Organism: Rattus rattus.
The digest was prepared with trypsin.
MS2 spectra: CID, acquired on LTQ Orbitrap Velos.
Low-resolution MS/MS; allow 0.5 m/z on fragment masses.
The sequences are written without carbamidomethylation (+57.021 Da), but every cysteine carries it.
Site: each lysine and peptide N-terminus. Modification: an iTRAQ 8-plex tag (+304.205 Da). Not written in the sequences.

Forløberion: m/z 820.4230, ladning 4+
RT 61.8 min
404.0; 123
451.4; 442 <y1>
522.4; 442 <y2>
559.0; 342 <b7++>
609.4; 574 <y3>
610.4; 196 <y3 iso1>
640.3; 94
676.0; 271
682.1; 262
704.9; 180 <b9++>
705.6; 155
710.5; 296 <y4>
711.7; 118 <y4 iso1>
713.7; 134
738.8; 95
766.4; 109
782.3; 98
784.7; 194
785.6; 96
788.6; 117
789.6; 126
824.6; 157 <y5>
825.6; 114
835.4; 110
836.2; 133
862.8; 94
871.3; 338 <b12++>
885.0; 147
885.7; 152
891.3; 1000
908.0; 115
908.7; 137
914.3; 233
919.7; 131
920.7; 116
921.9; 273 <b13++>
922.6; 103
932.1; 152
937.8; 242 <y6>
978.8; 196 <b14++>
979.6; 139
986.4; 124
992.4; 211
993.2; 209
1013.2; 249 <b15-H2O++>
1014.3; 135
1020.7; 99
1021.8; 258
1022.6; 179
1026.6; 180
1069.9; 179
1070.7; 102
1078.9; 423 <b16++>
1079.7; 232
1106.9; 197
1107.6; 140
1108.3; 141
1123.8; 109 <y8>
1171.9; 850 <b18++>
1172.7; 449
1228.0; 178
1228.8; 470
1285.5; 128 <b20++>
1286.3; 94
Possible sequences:
1. VQRDEAIYECTATNSLGEINTSAK 99%
Theoretical neutral mass: 3277.6710 Da
Precursor mass error: -2.5 ppm
Backbone bonds with an ion: 12 of 23
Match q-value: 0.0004
Source protein: Receptor-type tyrosine-protein phosphatase F (Ptprf, Q64604)
Precursor neutral mass: 3277.663 Da
Stretches of unproven order: V1-I7, Y8-E9, C10-A12, S15-L16, G17-E18